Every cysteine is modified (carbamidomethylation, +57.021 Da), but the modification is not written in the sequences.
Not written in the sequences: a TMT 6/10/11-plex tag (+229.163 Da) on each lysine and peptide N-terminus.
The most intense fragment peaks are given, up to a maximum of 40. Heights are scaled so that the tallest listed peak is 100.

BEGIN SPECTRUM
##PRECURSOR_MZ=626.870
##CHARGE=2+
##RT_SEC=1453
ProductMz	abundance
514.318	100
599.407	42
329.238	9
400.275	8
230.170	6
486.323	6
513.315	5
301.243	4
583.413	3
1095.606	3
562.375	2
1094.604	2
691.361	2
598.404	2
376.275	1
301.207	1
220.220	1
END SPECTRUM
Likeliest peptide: AFQDSVK (probable, 90%)
Theoretical neutral mass: 1251.7229 Da | Matched intensity: 7% | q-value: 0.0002 | Residues the ladder does not order: F2-D4, S5-V6
Fragment ions: 230.170 -> whole tag, 301.207 -> b1, 376.275 -> y1, 562.375 -> y3, 691.361 -> b4

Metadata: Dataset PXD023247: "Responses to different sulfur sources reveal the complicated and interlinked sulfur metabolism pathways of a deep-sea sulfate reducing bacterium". The sample is from Oceanidesulfovibrio marinus. Cleavage enzyme: trypsin. Spectra from Q Exactive Plus, fragmentation method HCD.